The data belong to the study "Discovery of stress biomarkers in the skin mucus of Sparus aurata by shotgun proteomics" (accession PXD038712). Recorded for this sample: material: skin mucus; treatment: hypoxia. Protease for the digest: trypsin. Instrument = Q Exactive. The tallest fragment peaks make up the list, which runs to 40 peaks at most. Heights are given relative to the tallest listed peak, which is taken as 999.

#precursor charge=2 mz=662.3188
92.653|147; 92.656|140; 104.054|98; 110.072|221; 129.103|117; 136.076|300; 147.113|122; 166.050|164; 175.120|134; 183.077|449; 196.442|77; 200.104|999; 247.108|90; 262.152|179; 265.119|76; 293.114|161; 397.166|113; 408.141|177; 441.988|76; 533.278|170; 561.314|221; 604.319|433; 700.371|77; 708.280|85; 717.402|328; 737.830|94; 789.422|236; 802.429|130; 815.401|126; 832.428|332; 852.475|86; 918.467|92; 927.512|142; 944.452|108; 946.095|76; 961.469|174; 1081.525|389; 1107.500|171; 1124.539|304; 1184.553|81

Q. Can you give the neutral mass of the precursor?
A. Applying (m/z − 1.00728) × 2 yields 1322.623 Da.

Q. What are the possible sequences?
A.
#1 AQYEDIANR[+0.9840]SR, high, 98%

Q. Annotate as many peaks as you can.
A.
* 200.104 = b2
* 183.077 = b2-17
* 604.319 = y5
* 832.428 = y7
* 717.402 = y6
* 1124.539 = y9
* 136.076 = imm Y
* 262.152 = y2
* 408.141 = internal YED
* 961.469 = y8
* 1107.500 = y9-17
* 533.278 = y4
* 293.114 = internal YE
* 175.120 = y1
* 815.401 = y7-17
* 944.452 = y8-17
* 700.371 = y6-17
* 265.119 = internal YE-28

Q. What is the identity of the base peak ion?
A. Ion b2 is the peak at m/z 200.104: the first 2 residues (AQ), charge 1+.

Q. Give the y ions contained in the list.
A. y1, y2, y4, y5, y6, y7, y8 and y9.